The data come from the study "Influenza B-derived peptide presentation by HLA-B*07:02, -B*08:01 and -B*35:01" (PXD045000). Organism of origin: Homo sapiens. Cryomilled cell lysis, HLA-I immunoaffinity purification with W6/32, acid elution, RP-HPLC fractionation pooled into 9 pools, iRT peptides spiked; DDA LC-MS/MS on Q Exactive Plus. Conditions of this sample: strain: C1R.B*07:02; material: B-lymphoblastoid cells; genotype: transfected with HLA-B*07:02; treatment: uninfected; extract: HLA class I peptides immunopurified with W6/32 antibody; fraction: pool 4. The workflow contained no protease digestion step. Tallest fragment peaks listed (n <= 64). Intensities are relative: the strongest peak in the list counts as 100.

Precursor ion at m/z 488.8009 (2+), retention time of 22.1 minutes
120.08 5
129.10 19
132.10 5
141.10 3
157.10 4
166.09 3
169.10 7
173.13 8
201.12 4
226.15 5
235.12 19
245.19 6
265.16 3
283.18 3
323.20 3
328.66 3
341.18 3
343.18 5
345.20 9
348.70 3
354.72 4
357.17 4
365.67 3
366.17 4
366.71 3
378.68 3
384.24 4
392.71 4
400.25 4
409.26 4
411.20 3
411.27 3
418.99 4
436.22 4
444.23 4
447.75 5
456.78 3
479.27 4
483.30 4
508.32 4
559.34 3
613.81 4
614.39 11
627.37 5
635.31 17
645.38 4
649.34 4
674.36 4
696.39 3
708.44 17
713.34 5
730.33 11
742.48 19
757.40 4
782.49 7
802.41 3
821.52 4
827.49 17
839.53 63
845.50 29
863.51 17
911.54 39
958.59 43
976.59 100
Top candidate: HPKGPKSLL
Certainty: high
Molecular formula: C45H77N13O11
Calculated mass: 975.5866 Da
Mass error: +0.7 ppm
Backbone bonds with an ion: 6 of 8
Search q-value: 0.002
Protein: B-lymphocyte antigen CD19 (CD19, P15391)
Protein positions: 218-226
Protein's organism: Homo sapiens
Peak annotations:
132.10 → y1
245.19 → y2
614.39 → y6
742.48 → y7
839.53 → y8
235.12 → b2
645.38 → b6
323.20 → b6++
366.71 → b7++
845.50 → b8
821.52 → y8-H2O
411.27 → y8-H2O++
345.20 → b3-H2O
627.37 → b6-H2O
827.49 → b8-H2O
976.59 → p
283.18 → int(PKG)
508.32 → int(PKGPK)